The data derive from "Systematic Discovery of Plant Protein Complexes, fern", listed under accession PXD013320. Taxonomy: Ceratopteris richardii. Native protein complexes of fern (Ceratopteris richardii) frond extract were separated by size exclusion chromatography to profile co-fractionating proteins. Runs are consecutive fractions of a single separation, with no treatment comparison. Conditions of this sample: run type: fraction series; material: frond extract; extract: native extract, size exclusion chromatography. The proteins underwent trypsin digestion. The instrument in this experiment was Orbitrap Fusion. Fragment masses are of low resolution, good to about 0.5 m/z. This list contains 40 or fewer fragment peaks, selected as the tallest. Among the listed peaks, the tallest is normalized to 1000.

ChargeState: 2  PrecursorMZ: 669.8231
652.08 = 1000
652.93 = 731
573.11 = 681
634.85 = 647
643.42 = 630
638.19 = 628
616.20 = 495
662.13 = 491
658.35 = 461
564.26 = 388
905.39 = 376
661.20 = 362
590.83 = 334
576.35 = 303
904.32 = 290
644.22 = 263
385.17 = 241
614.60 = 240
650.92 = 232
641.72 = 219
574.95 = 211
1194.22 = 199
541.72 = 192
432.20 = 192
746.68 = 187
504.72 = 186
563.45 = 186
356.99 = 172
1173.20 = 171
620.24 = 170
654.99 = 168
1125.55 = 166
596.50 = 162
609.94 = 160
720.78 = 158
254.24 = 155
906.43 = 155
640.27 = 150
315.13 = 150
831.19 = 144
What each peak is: y5+ (563.45); y6+ (662.13); y9+ (905.39); y12++ (590.83); b4-H2O+ (315.13); p-H2O++ (661.20); y9+ isotope (906.43)
Peptide: ASSSTGDAVTEVSK
How sure: 90%
Mods: none; Elemental formula: C53H91N15O25; Monoisotopic mass: 1337.6311 Da; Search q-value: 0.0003; From protein: Uncharacterized protein (KP509_04G096200, A0A8T2UYA2); Neutral mass: 1337.632 Da